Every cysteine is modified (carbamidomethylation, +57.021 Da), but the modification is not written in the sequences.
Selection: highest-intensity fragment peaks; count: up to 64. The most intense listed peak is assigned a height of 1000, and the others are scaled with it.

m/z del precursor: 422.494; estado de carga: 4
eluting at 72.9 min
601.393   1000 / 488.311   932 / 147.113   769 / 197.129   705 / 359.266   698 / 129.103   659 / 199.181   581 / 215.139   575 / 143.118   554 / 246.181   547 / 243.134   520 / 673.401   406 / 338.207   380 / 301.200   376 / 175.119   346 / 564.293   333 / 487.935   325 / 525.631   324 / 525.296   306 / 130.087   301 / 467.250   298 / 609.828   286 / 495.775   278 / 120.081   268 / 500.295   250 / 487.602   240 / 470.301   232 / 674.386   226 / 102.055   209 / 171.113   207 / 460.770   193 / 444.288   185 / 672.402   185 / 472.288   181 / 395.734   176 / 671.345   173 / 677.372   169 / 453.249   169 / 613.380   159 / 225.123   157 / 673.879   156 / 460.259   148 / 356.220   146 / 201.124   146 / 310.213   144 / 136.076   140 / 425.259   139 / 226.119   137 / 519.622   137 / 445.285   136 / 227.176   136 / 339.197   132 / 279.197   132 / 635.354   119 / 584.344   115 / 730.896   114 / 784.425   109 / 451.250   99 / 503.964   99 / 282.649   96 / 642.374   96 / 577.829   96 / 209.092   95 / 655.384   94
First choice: LLNKDLAELINKM[Oxidation]R
Confidence: high
Elemental formula: C73H131N21O22S
Monoisotopic mass: 1685.9498 Da
Share of listed intensity explained: 33%
Cleavages seen: 11 of 13
Measured neutral mass: 1685.947 Da
Stretches of unproven order: N11-M13
Ion assignments: 199.181 a2, 338.207 internal-ELI-H2O, 175.119 y1, 564.293 y4, 487.935 y12^3+ isotope, 525.631 y13^3+ isotope, 525.296 y13^3+, 609.828 y10^2+, 495.775 y8^2+, 500.295 y4-CH4SO, 487.602 y12^3+, 674.386 y11^2+ isotope, 102.055 imm E, 395.734 y6^2+, 677.372 y5, 613.380 y5-CH4SO, 673.879 y11^2+, 460.259 y7^2+, 356.220 internal-ELI, 227.176 b2, 339.197 y5^2+, 584.344 b5, 730.896 y12^2+, 451.250 y7-H2O^2+, 282.649 y4^2+, 577.829 y10-CH4SO^2+

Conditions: The origin of the sample is Homo sapiens. Sample details: material: cultured breast cancer cells. Proteins were proteolysed with trypsin. Fragmented by HCD.